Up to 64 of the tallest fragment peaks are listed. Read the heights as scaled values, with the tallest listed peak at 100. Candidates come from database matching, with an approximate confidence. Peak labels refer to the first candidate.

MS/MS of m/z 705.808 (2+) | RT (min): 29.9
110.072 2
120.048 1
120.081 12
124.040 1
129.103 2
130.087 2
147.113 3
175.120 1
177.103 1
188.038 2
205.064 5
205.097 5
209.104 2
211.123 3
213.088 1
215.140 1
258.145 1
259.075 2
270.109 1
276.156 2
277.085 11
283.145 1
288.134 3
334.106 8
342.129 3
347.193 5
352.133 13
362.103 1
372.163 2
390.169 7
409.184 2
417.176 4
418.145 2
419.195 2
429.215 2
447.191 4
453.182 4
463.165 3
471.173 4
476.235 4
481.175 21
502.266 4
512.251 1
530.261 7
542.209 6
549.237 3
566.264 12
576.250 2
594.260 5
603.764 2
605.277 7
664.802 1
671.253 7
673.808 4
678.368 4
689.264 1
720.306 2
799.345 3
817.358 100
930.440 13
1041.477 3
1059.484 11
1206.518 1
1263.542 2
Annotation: 147.113 (y1), 276.156 (y2), 347.193 (y3), 476.235 (y4), 605.277 (y5), 720.306 (y6), 817.358 (y7), 409.184 (y7^2+), 930.440 (y8), 1059.484 (y9), 1206.518 (y10), 603.764 (y10^2+), 1263.542 (y11), 205.097 (b2), 352.133 (b3), 481.175 (b4), 594.260 (b5), 129.103 (y1-H2O), 130.087 (y1-NH3), 258.145 (y2-H2O), 799.345 (y7-H2O), 1041.477 (y9-H2O), 288.134 (b3-CH4SO), 417.176 (b4-CH4SO), 463.165 (b4-H2O), 530.261 (b5-CH4SO), 576.250 (b5-H2O), 177.103 (a2), 453.182 (a4), 566.264 (a5), 673.808 (precursor-CH4SO^2+), 205.064 (GM(+15.99) internal), 213.088 (PD internal), 259.075 (M(+15.99)E-H2O internal), 277.085 (M(+15.99)E internal), 334.106 (GM(+15.99)E internal), 342.129 (PDE internal), 390.169 (M(+15.99)EI internal), 447.191 (GM(+15.99)EI internal), 471.173 (PDEE internal), 542.209 (PDEEA internal), 671.253 (PDEEAE internal), 120.081 (immonium F)
Candidates, best first:
- FGM(+15.99)EIPDEEAEK (99%)
Backbone bonds with an ion: 11 of 11
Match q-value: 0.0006
Protein: Acyl carrier protein (acpP, Q0K8M2)
Species: Cupriavidus necator

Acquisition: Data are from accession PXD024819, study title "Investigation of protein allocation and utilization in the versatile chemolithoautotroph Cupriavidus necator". The biological source of the sample is Cupriavidus necator H16. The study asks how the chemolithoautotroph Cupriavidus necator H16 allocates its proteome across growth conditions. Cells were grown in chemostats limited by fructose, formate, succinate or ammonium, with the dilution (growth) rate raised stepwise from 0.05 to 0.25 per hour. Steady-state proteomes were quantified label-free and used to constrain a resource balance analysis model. The sample: strain: H16 (DSM 428); genome: GCA_000009285.2; material: whole cells; setting: chemostat steady state; medium: minimal medium, ammonium limitation (fructose carbon source); dilution rate: 0.25 per hour. The protease here was trypsin. Setup: Q Exactive HF, HCD.